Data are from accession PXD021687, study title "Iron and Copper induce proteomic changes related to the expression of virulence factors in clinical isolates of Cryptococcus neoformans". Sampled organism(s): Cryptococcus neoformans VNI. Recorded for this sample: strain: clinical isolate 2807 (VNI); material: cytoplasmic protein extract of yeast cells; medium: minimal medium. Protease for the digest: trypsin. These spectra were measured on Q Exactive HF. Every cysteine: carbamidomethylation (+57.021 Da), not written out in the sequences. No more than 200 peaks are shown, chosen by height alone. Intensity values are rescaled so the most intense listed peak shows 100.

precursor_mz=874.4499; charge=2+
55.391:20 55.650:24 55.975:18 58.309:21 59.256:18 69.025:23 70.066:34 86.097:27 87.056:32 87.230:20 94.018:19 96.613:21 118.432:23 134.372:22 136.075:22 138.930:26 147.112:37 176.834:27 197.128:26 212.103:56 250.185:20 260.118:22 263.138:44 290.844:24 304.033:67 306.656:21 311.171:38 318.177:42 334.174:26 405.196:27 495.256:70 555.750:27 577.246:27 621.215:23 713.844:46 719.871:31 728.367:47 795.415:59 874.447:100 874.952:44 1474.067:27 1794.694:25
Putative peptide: VPNPSPLTDVPAGGQGGGK
How sure: 90%
Could also be: none in contention
Molecular formula: C75H122N22O26
Intensity explained: 36%
Bond coverage: 6 of 18
Organism: Cryptococcus neoformans
Measured neutral mass: 1746.885 Da
Matched peaks: y1 +K = 147.112 | y4 +GGG = 318.177 | y9 = 728.367 | b2 +VP = 197.128 | b3 +N = 311.171 | b5 +PS = 495.256 | prec^2 = 874.447 | P immonium = 70.066 | L/I immonium = 86.097 | N immonium = 87.056 | prec^2 M+1 = 874.952